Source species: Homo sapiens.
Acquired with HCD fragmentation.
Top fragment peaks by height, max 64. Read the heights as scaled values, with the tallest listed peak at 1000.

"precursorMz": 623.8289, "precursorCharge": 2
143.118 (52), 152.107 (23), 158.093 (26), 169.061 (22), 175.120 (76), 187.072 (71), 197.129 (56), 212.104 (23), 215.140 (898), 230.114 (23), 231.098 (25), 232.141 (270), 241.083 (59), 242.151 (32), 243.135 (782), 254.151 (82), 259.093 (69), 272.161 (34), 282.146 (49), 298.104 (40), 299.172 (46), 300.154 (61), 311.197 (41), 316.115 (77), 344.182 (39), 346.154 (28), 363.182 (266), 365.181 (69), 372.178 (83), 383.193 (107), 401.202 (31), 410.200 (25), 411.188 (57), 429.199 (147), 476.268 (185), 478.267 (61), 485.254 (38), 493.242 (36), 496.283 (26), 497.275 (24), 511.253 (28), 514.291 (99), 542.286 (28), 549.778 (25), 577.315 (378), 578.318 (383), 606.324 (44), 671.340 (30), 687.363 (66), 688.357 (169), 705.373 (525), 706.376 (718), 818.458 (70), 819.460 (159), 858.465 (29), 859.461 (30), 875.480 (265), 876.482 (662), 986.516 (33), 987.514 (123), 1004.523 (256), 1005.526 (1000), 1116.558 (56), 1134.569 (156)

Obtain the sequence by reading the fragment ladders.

The precursor m/z of 623.8289 at charge 2+ translates to a neutral mass of 1245.643 Da.

Beginning at water plus a proton (19.018), read the y ions from the C-terminus:
y1 175.120: +156.102 = R
y2 232.141: +57.021 = G
y3 363.182: +131.041 = M
y4 476.268: +113.086 = L/I
y5 577.315: +101.047 = T
y6 705.373: +128.058 = Q
y7 818.458: +113.085 = L/I
y8 875.480: +57.022 = G
y9 1004.523: +129.043 = E
Delta mass, final y ion to intact peptide (MH+): 242.13 = tentatively E + L/I, or K + N, order unknown

The b ions, taken from the N-terminus, build up from a proton (1.007):
b2 243.135: +242.128 = tentatively E + L/I, or K + N, order unknown
b3 372.178: +129.043 = E
b4 429.199: +57.021 = G
b5 542.286: +113.087 = L/I

These singly charged ions give only part of the sequence: (242.128 Da)EGLQTLMGR. Leu and Ile weigh the same, so both are written L.

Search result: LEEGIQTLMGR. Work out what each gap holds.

Gap 242.128 -> LE (242.127)
Peptide mass: 1245.639 Da (calculated).

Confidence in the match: 0.99
Marked peaks:
ion	m/z
y1-NH3	158.093
internal-EG-H2O	169.061
y1	175.120
internal-EG	187.072
internal-QT-H2O	212.104
a2	215.140
internal-QT	230.114
internal-EE-CO	231.098
y2	232.141
internal-EE-H2O	241.083
internal-IQ	242.151
b2	243.135
internal-EE	259.093
internal-EEG-H2O	298.104
internal-GIQ	299.172
internal-EEG	316.115
a3	344.182
y3-NH3	346.154
y3	363.182
b3	372.178
a4	401.202
b4-H2O	411.188
b4	429.199
y4	476.268
a5	514.291
b5	542.286
y5	577.315
y6-H2O	687.363
y6	705.373
y7	818.458
y8	875.480
y9-H2O	986.516
y9	1004.523